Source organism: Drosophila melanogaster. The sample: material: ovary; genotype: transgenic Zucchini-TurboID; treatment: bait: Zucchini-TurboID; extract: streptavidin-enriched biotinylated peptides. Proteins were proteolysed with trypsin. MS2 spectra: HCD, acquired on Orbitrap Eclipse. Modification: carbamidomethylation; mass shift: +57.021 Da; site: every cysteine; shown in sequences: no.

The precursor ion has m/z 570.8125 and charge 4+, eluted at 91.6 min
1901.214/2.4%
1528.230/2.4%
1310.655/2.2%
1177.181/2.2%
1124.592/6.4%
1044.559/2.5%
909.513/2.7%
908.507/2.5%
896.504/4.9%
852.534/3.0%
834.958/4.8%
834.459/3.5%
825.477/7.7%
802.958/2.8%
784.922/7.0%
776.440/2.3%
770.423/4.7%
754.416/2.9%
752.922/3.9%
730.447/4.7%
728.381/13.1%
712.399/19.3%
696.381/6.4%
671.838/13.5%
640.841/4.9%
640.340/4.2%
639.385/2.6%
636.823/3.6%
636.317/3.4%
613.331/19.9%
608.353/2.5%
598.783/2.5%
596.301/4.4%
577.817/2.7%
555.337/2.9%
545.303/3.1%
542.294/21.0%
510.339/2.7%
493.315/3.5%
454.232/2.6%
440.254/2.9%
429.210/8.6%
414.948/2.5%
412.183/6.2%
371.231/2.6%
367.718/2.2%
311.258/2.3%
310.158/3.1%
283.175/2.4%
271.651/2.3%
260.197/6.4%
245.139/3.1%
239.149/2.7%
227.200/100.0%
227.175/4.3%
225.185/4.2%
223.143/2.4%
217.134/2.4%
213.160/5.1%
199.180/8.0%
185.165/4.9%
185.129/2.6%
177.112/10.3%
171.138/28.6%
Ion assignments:
260.197 → y2
510.339 → y4
639.385 → y5
770.423 → y6
1124.592 → y7
636.317 → y8^2
671.838 → y9^2
728.381 → y10^2
784.922 → y11^2
834.459 → y12^2
429.210 → b4
542.294 → b5
271.651 → b5^2
613.331 → b6
712.399 → b7
825.477 → b8
493.315 → y4-17
696.381 → y10-64^2
752.922 → y11-64^2
412.183 → b4-17
596.301 → b6-17
636.823 → y8^2 M+1
834.958 → y12^2 M+1
Proposed peptide: KGENLAVLIAM[+15.9949]K[+226.0776]MEHILK
Assignment confidence: fairly high
Other contenders: none close
Modifications: oxidation on M11 and biotinylation on K12 | Molecular formula: C101H174N26O27S3 | Monoisotopic mass: 2279.2204 Da | Explained intensity: 40% | Bond coverage: 12 of 17 | Source protein: GM14617p (Mccc1, Q9V9T5) | Residues: 647-664 | Measured neutral mass: 2279.221 Da | Order taken from the database: K1-N4, H15-I16, L17-K18